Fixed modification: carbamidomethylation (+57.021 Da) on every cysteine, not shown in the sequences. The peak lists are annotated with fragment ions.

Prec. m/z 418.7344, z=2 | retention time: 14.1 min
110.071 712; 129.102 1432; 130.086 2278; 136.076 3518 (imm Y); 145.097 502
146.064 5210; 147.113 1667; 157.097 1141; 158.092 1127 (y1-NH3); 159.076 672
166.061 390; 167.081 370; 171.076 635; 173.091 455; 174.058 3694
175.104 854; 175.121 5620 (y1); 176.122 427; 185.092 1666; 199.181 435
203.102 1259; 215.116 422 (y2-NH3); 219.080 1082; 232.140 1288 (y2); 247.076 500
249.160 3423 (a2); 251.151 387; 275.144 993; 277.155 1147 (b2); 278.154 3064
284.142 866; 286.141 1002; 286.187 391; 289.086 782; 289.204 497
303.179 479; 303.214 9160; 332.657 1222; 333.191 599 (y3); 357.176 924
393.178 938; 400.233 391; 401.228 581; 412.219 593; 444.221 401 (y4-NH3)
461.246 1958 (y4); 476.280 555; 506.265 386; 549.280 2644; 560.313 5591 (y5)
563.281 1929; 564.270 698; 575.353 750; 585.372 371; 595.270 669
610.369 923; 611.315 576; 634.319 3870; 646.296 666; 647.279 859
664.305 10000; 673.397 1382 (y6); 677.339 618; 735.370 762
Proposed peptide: YLVQTGR (prob. 0.99)
PTMs: none
Chemical formula: C37H61N11O11
Calculated monoisotopic mass: 835.4552 Da
Precursor mass error: -1.1 ppm
Bond coverage: 6 of 6
Precursor neutral mass: 835.454 Da
Residues whose order the peaks leave open: none

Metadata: Source species: Bos taurus. Sample conditions: strain: Holstein; material: rumen epithelium. Proteolysis: trypsin. Instrument = Q Exactive HF; fragmentation = HCD.